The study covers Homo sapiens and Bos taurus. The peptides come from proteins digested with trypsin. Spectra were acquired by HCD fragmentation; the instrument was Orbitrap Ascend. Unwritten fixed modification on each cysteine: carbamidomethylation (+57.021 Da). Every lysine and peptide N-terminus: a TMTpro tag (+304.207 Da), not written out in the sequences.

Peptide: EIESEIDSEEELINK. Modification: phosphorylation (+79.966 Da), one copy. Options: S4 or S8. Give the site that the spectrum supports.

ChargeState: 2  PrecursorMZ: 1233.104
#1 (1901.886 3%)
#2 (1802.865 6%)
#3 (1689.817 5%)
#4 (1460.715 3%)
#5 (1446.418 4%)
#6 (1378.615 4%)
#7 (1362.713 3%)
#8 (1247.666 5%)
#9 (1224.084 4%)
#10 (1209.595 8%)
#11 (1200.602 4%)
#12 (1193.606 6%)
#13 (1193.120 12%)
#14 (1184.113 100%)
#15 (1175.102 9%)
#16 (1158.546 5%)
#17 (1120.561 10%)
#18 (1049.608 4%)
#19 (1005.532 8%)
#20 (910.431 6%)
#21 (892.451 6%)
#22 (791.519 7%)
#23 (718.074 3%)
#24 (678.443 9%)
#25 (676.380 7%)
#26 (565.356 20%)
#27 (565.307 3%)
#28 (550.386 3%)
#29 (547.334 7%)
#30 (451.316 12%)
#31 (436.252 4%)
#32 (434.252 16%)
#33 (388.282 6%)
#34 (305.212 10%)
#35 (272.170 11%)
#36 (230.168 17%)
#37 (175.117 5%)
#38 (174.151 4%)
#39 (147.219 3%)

Modification site S8, peptide EIESEIDS[Phospho]EEELINK. There is a fit between b5 at 892.451, b6 at 1005.532 and b7 at 1120.561 and S8, and none between b5 at 892.451, b6 at 1005.532 and b7 at 1120.561 and S4.

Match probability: 0.99
Identified fragments:
1184.113: parent-98(2+)
565.356: y2
434.252: b1
451.316: y1
1120.561: b7
305.212: intact tag
678.443: y3
1005.532: b6
791.519: y4
547.334: b2
676.380: b3
892.451: b5
1802.865: b13-98
1247.666: y8-98
1224.084: parent-18(2+)
1049.608: y6
1362.713: y9-98